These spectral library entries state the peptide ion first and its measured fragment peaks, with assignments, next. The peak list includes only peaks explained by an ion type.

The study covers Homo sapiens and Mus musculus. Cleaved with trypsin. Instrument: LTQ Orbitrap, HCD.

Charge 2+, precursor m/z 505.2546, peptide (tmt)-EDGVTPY
136.075 (2) [imm(Y)]
171.112 (4) [int. TP-CO]
182.081 (5) [y_1]
199.107 (3) [int. TP]
230.170 (17) [tag ion]
279.133 (100) [y_2]
331.217 (6) [a_1]
359.213 (12) [b_1]
380.181 (3) [y_3]
474.240 (42) [b_2]
503.266 (4) [a_3]
531.261 (87) [b_3]
602.334 (76) [a_4]
630.329 (60) [b_4]
703.381 (16) [a_5]
713.366 (20) [b_5-H2O]
731.376 (15) [b_5]
ID confidence: high, 99%

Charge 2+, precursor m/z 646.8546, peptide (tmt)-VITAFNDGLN
120.081 (41) [imm(F)]
133.061 (28) [y_1]
143.118 (5) [int. GL-CO]
171.113 (2) [int. GL]
173.055 (1) [int. DG]
191.118 (3) [int. AF-CO]
202.082 (2) [int. ND-CO]
219.112 (2) [int. AF]
229.118 (3) [y_2-NH3]
230.077 (13) [int. ND]
230.170 (16) [tag ion]
246.145 (4) [y_2]
262.118 (7) [int. FN]
286.140 (1) [y_3-NH3]
287.098 (5) [int. NDG]
301.244 (14) [a_1]
329.239 (37) [b_1]
377.146 (5) [int. FND]
414.328 (5) [a_2]
442.323 (37) [b_2]
515.376 (3) [a_3]
525.360 (18) [b_3-H2O]
543.371 (56) [b_3]
586.413 (10) [a_4]
596.397 (22) [b_4-H2O]
614.408 (100) [b_4]
733.481 (11) [a_5]
761.476 (38) [b_5]
847.524 (2) [a_6]
875.519 (9) [b_6]
973.520 (4) [b_7-NH3]
990.546 (22) [b_7]
1019.572 (1) [a_8]
1030.541 (4) [b_8-NH3]
1047.567 (22) [b_8]
ID confidence: high, 99%

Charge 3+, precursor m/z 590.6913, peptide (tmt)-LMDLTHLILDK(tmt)
110.071 (100) [imm(H)]
211.118 (3) [int. TH-CO]
223.155 (7) [int. HL-CO]
230.170 (58) [tag ion]
239.113 (3) [int. TH]
251.150 (7) [int. HL]
315.259 (3) [a_1]
343.254 (9) [b_1]
352.197 (3) [int. LTH]
376.276 (85) [y_1]
461.754 (16) [b_6-H2O++]
470.760 (28) [b_6++]
474.295 (5) [b_2]
491.303 (31) [y_2]
527.301 (6) [b_7++]
604.387 (53) [y_3]
674.410 (3) [a_4]
702.406 (38) [b_4]
717.471 (52) [y_4]
775.459 (10) [a_5]
785.443 (47) [b_5-H2O]
803.454 (96) [b_5]
830.555 (19) [y_5]
912.518 (3) [a_6]
940.513 (7) [b_6]
ID confidence: high, 99%